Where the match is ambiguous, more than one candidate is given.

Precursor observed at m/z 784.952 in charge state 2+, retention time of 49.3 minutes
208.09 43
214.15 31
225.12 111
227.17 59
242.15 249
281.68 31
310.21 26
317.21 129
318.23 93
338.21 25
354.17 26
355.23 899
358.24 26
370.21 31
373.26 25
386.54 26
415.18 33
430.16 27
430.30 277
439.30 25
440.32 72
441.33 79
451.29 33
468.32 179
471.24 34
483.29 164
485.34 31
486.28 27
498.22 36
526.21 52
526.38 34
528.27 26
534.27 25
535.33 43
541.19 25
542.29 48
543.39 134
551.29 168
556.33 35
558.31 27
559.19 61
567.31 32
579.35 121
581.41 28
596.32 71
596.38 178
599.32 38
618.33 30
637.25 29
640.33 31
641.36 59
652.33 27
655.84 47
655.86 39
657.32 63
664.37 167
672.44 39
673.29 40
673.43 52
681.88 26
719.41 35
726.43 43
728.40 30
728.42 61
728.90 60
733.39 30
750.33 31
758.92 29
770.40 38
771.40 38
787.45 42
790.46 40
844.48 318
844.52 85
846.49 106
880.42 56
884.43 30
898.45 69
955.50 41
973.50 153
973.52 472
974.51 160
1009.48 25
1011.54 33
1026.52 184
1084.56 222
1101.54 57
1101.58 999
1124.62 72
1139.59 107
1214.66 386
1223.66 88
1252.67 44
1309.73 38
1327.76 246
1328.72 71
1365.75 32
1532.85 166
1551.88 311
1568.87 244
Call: LQLIQEGDEILLGK, confident
PTMs: none; Elemental formula: C70H121N17O23; Cleavages seen: 12 of 13; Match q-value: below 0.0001; Protein match: ferredoxin--NADP(+) reductase (CCNA_03314, A0A0H3CCT2); Protein positions: 132-145; Observed mass: 1567.889 Da; Residues the ladder does not order: G13-K14
Peaks accounted for: y10 (1101.58), b3 (355.23), y9 (973.52), y11 (1214.66), y8 (844.48), y4 (430.30), b2 (242.15), y12 (1327.76), y10-NH3 (1084.56), b9 (1026.52), b4 (468.32), b5 (596.38), y10++ (551.29), y12++ (664.37), QLIQ internal (483.29), y5 (543.39), y3 (317.21), b5-NH3 (579.35), b2-NH3 (225.12), b10 (1139.59), a4 (440.32), b8-NH3 (880.42), y10-H2O++ (542.29), b11 (1252.67), y7 (787.45), y9-H2O (955.50), y12-NH3++ (655.86), y6 (672.44), y11-NH3++ (599.32), y12-H2O (1309.73), y13-H2O++ (719.41), DEIL internal (471.24), GDEI internal (415.18), b4-NH3 (451.29), b12 (1365.75), y13++ (728.40), QEGD internal (430.16), b9-NH3 (1009.48), b3-NH3 (338.21)

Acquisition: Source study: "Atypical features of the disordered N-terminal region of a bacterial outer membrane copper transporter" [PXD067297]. Source organism: Caulobacter vibrioides NA1000. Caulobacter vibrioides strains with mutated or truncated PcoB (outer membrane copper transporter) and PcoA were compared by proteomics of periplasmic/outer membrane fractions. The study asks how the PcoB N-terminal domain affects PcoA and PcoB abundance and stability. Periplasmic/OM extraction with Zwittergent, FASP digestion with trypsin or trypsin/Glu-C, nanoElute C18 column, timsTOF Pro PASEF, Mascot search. Experimental condition: strain: NA1000; medium: PYE. The peptides come from proteins digested with trypsin. Run on timsTOF Pro.